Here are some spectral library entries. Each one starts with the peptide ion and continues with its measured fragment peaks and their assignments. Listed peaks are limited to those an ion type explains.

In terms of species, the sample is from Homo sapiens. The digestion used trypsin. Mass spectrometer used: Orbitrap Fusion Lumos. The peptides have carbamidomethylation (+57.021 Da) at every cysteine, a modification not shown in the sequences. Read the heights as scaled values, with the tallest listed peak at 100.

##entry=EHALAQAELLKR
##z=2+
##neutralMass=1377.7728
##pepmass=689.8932
1112.679 [100] y10
928.558 [81] y8
267.108 [72] b2
338.146 [71] b3
1041.641 [70] y9
249.098 [47] b2-H2O
857.521 [44] y7
320.135 [34] b3-H2O
680.890 [26] precursor-H2O^2
729.463 [24] y6
175.118 [19] y1
433.220 [16] b4-H2O
451.230 [15] b4
625.374 [15] y11^2
522.268 [10] b5
529.382 [10] y4
658.424 [9] y5
239.114 [8] a2
504.258 [8] b5-H2O
840.498 [7] y7-NH3
911.529 [6] y8-NH3
209.103 [6] int HA
416.297 [5] y3
303.213 [4] y2
423.234 [4] a4
556.842 [4] y10^2
1095.658 [4] y10-NH3
839.504 [4] y7-H2O
632.319 [4] b6-H2O
650.331 [3] b6
963.484 [3] b9
1024.620 [3] y9-NH3
721.366 [3] b7
703.354 [2] b7-H2O
832.398 [2] b8-H2O
393.225 [2] int HALA
850.405 [2] b8
1076.573 [2] b10
181.108 [2] int HA-CO
286.187 [2] y2-NH3
314.171 [2] int AEL
322.187 [1] int HAL
$$$$
ID confidence: secure

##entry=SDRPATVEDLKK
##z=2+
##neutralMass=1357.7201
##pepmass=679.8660
971.443 [100] b9
129.102 [74] y1-H2O
1084.527 [52] b10
1212.620 [22] b11
388.292 [19] y3
275.208 [19] y2
147.112 [16] y1
359.167 [13] b3
578.839 [12] y10^2
856.418 [10] b8
1000.568 [9] y9
671.361 [8] precursor-H2O^2 iso1
727.374 [7] b7
130.086 [7] y1-NH3
242.186 [6] int LK
670.860 [6] precursor-H2O^2
503.318 [5] y4
486.223 [5] b9^2
628.307 [4] b6
257.196 [4] y2-H2O
527.252 [3] b5
245.075 [2] int ED
$$$$
ID confidence: secure